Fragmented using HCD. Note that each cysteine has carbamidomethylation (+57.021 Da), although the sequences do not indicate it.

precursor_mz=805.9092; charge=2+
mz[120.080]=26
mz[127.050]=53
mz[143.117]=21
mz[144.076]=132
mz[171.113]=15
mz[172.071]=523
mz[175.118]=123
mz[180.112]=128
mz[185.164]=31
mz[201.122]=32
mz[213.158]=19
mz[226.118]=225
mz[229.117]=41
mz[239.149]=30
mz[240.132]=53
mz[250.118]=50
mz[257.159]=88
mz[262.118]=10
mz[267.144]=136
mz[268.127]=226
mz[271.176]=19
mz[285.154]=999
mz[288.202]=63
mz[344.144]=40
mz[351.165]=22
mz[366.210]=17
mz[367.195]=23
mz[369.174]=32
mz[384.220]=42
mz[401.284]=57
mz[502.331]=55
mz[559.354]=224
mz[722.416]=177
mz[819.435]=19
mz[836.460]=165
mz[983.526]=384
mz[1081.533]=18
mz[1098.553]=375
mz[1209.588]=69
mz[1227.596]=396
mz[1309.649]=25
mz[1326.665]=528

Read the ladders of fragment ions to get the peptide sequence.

A precursor at m/z 805.9092 with charge 2+ means a neutral mass of 1609.804 Da.

In the y series, reading runs from the C-terminus and begins at water plus a proton (19.018):
y1 175.118: +156.100 = R
y2 288.202: +113.084 = L/I
y3 401.284: +113.082 = L/I
y4 502.331: +101.047 = T
y5 559.354: +57.023 = G
y6 722.416: +163.062 = Y
y7 836.460: +114.044 = N
y8 983.526: +147.066 = F
y9 1098.553: +115.027 = D
y10 1227.596: +129.043 = E
y11 1326.665: +99.069 = V
The last y ion falls 284.15 short of MH+, which corresponds to possibly F + H, or Q + R

b series, N-terminal residue first, counted from a proton (1.007):
b2 172.071: +171.064 = possibly G + N
b3 285.154: +113.083 = L/I
b4 384.220: +99.066 = V

That gives <171.064>LVEDFNYGTLLR; these steps do not settle the rest. L stands for leucine or isoleucine, which have the same mass.

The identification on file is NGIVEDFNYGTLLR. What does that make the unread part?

Gap 171.064 -> NG (171.064)
Calculated mass 1609.810 Da; observed 1609.804 Da.

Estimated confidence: firm
Labelled peaks: [(285.154, "b(3)"), (1326.665, "y(11)"), (172.071, "b(2)"), (1227.596, "y(10)"), (983.526, "y(8)"), (1098.553, "y(9)"), (268.127, "b(3)-17"), (559.354, "y(5)"), (722.416, "y(6)"), (836.460, "y(7)"), (267.144, "b(3)-18"), (144.076, "a(2)"), (175.118, "y(1)"), (257.159, "a(3)"), (1209.588, "y(10)-18"), (288.202, "y(2)"), (401.284, "y(3)"), (502.331, "y(4)"), (384.220, "b(4)"), (229.117, "int(VE)"), (344.144, "int(VED)"), (201.122, "int(VE-28)"), (185.164, "int(IV-28)"), (120.080, "imm. F"), (367.195, "b(4)-17"), (143.117, "int(GI-28)"), (213.158, "int(IV)"), (819.435, "y(7)-17"), (271.176, "y(2)-17"), (1081.533, "y(9)-17"), (366.210, "b(4)-18"), (171.113, "int(GI)"), (262.118, "int(FN)")]